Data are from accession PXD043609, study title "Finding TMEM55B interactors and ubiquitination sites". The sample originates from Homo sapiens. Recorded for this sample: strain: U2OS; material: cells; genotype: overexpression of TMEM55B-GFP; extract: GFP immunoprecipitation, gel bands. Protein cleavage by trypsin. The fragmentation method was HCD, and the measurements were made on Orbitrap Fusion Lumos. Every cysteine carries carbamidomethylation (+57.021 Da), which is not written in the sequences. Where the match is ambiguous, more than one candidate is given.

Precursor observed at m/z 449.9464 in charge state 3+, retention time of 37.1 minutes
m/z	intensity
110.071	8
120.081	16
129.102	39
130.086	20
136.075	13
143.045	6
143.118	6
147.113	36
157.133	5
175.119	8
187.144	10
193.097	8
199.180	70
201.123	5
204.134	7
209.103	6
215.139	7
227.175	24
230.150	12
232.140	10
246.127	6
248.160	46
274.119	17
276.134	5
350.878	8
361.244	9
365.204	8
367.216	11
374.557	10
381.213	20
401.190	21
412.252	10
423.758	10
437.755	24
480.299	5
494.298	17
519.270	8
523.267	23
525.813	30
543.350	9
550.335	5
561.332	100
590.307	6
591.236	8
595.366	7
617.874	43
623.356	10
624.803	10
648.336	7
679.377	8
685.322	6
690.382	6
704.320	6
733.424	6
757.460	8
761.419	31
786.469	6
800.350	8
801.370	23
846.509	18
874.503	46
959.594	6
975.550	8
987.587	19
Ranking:
- LLAHRPWLITK, confident, 99%
Mods: none
Theoretical neutral mass: 1346.8187 Da
Precursor error: -1.0 ppm
Share of listed intensity explained: 63%
Backbone bonds with an ion: 8 of 10
Observed mass: 1346.817 Da
Order not fixed by the main ion series: H4-R5, P6-W7
What each peak is:
110.071	8	imm. H
120.081	16	n/a
129.102	39	y1-H2O
130.086	20	y1-NH3
136.075	13	n/a
143.045	6	n/a
143.118	6	n/a
147.113	36	y1
157.133	5	n/a
175.119	8	n/a
187.144	10	IT-CO internal
193.097	8	n/a
199.180	70	a2
201.123	5	n/a
204.134	7	n/a
209.103	6	AH internal
215.139	7	IT internal
227.175	24	b2
230.150	12	y2-H2O
232.140	10	n/a
246.127	6	n/a
248.160	46	y2
274.119	17	n/a
276.134	5	n/a
350.878	8	y8^3
361.244	9	y3
365.204	8	AHR internal
367.216	11	n/a
374.557	10	y9^3
381.213	20	n/a
401.190	21	n/a
412.252	10	y10^3
423.758	10	n/a
437.755	24	b7^2
480.299	5	n/a
494.298	17	b8^2
519.270	8	n/a
523.267	23	n/a
525.813	30	y8^2
543.350	9	n/a
550.335	5	n/a
561.332	100	y9^2
590.307	6	n/a
591.236	8	n/a
595.366	7	n/a
617.874	43	y10^2
623.356	10	n/a
624.803	10	n/a
648.336	7	n/a
679.377	8	n/a
685.322	6	n/a
690.382	6	n/a
704.320	6	n/a
733.424	6	n/a
757.460	8	y6
761.419	31	n/a
786.469	6	n/a
800.350	8	n/a
801.370	23	n/a
846.509	18	a7
874.503	46	b7
959.594	6	a8
975.550	8	n/a
987.587	19	b8